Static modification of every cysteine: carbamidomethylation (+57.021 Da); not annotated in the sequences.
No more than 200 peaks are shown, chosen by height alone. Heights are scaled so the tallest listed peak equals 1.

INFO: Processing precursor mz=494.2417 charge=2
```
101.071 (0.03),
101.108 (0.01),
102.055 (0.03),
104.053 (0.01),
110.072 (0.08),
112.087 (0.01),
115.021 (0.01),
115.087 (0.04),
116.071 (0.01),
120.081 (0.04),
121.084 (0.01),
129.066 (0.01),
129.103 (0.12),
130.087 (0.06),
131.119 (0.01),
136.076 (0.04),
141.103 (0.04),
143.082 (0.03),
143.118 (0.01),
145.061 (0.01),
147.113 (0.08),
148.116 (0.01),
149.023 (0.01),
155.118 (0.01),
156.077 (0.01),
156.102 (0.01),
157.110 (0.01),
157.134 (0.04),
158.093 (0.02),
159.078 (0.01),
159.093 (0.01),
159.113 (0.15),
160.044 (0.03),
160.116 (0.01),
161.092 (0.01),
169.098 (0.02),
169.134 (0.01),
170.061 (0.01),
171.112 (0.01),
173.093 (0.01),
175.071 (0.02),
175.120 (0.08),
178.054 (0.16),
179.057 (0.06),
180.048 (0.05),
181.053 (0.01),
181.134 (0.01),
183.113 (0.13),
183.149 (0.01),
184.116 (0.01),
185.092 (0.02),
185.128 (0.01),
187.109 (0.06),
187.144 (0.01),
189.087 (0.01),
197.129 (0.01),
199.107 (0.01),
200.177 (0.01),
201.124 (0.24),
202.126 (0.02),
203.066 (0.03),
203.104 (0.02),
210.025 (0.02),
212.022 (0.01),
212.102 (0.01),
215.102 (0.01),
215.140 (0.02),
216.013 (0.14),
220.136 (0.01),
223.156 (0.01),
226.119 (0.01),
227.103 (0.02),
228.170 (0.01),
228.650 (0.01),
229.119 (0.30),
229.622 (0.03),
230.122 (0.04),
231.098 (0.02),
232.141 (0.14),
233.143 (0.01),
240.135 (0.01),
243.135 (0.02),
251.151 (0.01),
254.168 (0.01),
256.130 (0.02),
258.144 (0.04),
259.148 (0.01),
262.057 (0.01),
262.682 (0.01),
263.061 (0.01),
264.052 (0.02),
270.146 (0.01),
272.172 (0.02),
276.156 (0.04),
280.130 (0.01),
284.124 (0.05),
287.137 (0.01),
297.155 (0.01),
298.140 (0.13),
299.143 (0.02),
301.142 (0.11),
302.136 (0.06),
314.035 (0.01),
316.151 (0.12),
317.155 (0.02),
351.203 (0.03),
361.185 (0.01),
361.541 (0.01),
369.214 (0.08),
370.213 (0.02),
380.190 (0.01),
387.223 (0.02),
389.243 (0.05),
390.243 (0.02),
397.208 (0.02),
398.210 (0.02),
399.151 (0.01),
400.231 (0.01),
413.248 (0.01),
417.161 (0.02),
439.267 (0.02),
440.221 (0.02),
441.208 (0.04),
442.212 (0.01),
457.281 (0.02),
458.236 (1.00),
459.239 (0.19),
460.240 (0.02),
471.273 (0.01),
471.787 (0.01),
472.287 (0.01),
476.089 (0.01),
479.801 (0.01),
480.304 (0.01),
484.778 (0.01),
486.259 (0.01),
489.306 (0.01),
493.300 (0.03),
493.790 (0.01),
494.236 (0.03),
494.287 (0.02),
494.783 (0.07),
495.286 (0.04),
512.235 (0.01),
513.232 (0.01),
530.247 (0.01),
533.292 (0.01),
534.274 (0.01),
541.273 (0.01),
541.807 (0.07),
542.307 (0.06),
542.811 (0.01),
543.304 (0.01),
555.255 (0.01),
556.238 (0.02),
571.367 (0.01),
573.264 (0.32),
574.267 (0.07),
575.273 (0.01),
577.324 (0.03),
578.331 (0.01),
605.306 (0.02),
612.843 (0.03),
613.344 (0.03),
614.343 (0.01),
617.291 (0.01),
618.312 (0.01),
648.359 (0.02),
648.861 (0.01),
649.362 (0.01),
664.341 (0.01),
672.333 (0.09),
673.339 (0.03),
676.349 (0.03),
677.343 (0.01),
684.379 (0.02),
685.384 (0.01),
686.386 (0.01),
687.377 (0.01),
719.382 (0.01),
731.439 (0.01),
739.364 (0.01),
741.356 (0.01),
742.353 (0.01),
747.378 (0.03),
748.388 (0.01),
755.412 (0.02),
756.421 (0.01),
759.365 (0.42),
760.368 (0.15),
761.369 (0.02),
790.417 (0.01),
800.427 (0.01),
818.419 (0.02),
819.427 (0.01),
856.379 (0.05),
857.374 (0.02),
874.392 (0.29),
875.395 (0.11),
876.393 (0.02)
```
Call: LDSVDPEGR, near certain
Monoisotopic mass: 986.4669 Da
Error: +2.0 ppm
Explained intensity: 59%
Protein: BAG family molecular chaperone regulator 3 (BAG3, O95817)
Position in protein: 465-473
Termini: one end was not made by the enzyme
Stretches of unproven order: none
Peak annotations:
102.055 Imm-E
112.087 Imm-R-NH3
157.110 y1-H2O+
158.093 y1-NH3+
159.113 int SV-CO
160.116 int SV-CO M+1
169.098 int SV-H2O
175.071 int DS-CO
175.120 y1+
187.109 int SV
199.107 int PE-CO
201.124 a2+
202.126 a2+ M+1
203.066 int DS
215.102 int VD
227.103 int PE
229.119 b2+
230.122 b2+ M+1
232.141 y2+
233.143 y2+ M+1
284.124 int PEG
287.137 y5++
298.140 b3-H2O+
299.143 b3-H2O+ M+1
302.136 int DSV
316.151 b3+
317.155 b3+ M+1
361.185 y3+
380.190 y7++
397.208 b4-H2O+
399.151 int DPEG
417.161 int DSVD
441.208 y4-NH3+
442.212 y4-NH3+ M+1
458.236 y4+
459.239 y4+ M+1
460.240 y4+ M+2
512.235 b5-H2O+
530.247 b5+
555.255 y5-H2O+
556.238 y5-NH3+
573.264 y5+
574.267 y5+ M+1
575.273 y5+ M+2
672.333 y6+
673.339 y6+ M+1
741.356 y7-H2O+
742.353 y7-H2O+ M+1
759.365 y7+
760.368 y7+ M+1
761.369 y7+ M+2
856.379 y8-H2O+
874.392 y8+
875.395 y8+ M+1
876.393 y8+ M+2

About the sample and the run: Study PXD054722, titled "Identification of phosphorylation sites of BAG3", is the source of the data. organism=Homo sapiens. The study asks which BAG3 residues are phosphorylated by CaMKII, a kinase activated during proteasome inhibition. FLAG-tagged BAG3 was co-expressed in HEK293 cells with an empty Myc vector or with CaMKIIβ or CaMKIIδ (D-S) Myc constructs. BAG3 was then immunopurified and its phosphosites were mapped by LC-MS/MS. Sample details: strain: HEK293; material: cells; genotype: BAG3-FLAG + empty Myc vector; extract: anti-FLAG immunoprecipitate, BAG3 gel band, trypsin digest. The peptides result from digestion with trypsin. Measured on Q Exactive (HCD).